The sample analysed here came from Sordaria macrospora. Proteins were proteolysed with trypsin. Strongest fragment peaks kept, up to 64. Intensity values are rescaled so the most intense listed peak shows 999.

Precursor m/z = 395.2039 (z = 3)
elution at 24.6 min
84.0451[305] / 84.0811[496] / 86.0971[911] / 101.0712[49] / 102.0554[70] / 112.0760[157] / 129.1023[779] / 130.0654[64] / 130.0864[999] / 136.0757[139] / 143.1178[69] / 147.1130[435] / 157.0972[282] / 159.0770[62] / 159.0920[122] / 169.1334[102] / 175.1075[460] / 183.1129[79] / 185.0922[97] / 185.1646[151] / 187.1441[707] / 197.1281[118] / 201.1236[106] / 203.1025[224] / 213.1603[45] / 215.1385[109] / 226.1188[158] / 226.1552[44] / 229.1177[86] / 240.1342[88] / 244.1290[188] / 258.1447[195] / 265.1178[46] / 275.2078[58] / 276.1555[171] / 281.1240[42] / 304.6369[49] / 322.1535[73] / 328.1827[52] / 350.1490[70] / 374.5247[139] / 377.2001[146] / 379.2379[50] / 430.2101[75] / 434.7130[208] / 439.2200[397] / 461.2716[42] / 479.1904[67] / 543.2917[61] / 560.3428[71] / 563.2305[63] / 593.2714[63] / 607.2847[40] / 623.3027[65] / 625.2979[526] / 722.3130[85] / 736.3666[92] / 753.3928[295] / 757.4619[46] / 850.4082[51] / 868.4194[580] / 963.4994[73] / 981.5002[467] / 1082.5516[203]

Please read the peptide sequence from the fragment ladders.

At charge 3+, a precursor m/z of 395.2039 gives a neutral mass of 1182.590 Da.

The y series goes from the C-terminus, and its starting value is water plus a proton (19.018):
y1 147.1130: +128.0952 = K
y2 276.1555: +129.0425 = E
y3 439.2200: +163.0645 = Y
y4 625.2979: +186.0779 = W
y5 753.3928: +128.0949 = K
y6 868.4194: +115.0266 = D
y7 981.5002: +113.0808 = L/I
y8 1082.5516: +101.0514 = T
Delta mass, final y ion to intact peptide (MH+): 101.05 = T

Match = TTLDKWYEK, mass (calc.) = 1182.592 Da. These steps cannot tell L from I.

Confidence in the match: near certain, 99%
Peak identities: immonium E-H2O at 84.0451, immonium K-NH3 at 84.0811, immonium L/I at 86.0971, immonium E at 102.0554, y1-H2O at 129.1023, y1-NH3 at 130.0864, immonium Y at 136.0757, y1 at 147.1130, immonium W at 159.0920, a2 at 175.1075, b2-H2O at 185.0922, internal TL-CO at 187.1441, internal TL-H2O at 197.1281, internal LD-CO at 201.1236, b2 at 203.1025, internal TL at 215.1385, internal LD at 229.1177, internal DK at 244.1290, y2-H2O at 258.1447, y2 at 276.1555, y4-NH3^2+ at 304.6369, internal WY-CO at 322.1535, internal WY at 350.1490, y5^2+ at 377.2001, internal DKW at 430.2101, y6^2+ at 434.7130, y3 at 439.2200, internal WYE at 479.1904, internal LDKW at 543.2917, internal DKWY at 593.2714, y4-H2O at 607.2847, y4 at 625.2979, y5-NH3 at 736.3666, y5 at 753.3928, y6-H2O at 850.4082, y6 at 868.4194, y7-H2O at 963.4994, y7 at 981.5002, y8 at 1082.5516